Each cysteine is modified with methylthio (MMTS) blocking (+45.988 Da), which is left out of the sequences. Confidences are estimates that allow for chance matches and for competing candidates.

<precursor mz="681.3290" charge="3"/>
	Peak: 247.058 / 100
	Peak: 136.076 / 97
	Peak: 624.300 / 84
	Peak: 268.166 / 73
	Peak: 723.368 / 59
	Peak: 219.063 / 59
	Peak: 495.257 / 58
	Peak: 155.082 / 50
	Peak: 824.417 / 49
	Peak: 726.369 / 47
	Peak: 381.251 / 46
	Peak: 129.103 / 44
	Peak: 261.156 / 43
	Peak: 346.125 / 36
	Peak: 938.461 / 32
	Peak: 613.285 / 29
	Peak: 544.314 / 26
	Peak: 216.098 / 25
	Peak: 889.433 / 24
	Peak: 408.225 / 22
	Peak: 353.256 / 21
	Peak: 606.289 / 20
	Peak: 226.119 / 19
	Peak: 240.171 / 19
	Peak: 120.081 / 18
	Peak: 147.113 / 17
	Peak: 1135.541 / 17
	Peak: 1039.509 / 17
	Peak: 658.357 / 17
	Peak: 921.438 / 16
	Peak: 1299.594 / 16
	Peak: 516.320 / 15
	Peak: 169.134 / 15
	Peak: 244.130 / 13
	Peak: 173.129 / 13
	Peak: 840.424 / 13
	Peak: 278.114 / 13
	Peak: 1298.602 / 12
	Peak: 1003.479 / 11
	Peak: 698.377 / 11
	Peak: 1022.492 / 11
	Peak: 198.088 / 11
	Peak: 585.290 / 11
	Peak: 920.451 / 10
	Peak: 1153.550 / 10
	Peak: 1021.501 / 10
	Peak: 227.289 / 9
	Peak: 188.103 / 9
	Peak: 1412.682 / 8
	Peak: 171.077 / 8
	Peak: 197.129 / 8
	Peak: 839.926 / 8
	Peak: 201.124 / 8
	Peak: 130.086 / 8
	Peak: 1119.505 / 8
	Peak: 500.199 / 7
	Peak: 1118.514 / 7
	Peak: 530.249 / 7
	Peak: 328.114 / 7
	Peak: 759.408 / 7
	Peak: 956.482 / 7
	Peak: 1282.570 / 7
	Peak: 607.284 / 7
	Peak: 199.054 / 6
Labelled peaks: {"247.06": "b2", "136.08": "Y immonium", "624.30": "y5", "268.17": "PGI internal", "723.37": "y6", "219.06": "a2", "495.26": "y4", "155.08": "PG internal", "824.42": "y7", "726.37": "b7", "381.25": "PGIL internal", "129.10": "y1-H2O", "261.16": "y2", "346.13": "b3", "938.46": "y8", "613.29": "b6", "544.31": "PGILY internal", "216.10": "NT internal", "889.43": "b8", "408.23": "y3", "606.29": "y5-H2O", "120.08": "F immonium", "147.11": "y1", "1135.54": "y10-H2O", "1039.51": "y9", "658.36": "PGILYN internal", "921.44": "y8-NH3", "1299.59": "y11-NH3", "169.13": "PV-CO internal", "244.13": "y2-NH3", "173.13": "TV-CO internal", "840.42": "y15-NH3(2+)", "278.11": "YN internal", "1298.60": "y11-H2O", "1003.48": "b9", "698.38": "a7", "198.09": "NT-H2O internal", "585.29": "a6", "920.45": "y8-H2O", "1153.55": "y10", "1021.50": "y9-H2O", "188.10": "NT-CO internal", "1412.68": "y12-NH3", "197.13": "PV internal", "839.93": "y15-H2O(2+)", "201.12": "TV internal", "130.09": "y1-NH3", "500.20": "b5", "328.11": "b3-H2O"}
Hits:
  CPVPGILYNTNTVESFNK (0.99)
Formula: C90H140N22O28S2
Intensity explained: 90%
Bond coverage: 15 of 17
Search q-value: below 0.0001
Neutral mass: 2040.965 Da
Order not fixed by the main ion series: C1-P2, P4-G5

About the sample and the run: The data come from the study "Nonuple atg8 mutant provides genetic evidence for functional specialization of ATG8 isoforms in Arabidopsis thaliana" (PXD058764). The sample originates from Arabidopsis thaliana. Conditions of this sample: strain: Col-0; material: seedlings, 7-day-old; extract: streptavidin pull-down of biotinylated proteins, on-bead trypsin digest. Digestion of the proteins employed trypsin. Fragmentation by HCD; spectra measured on Orbitrap Exploris 480.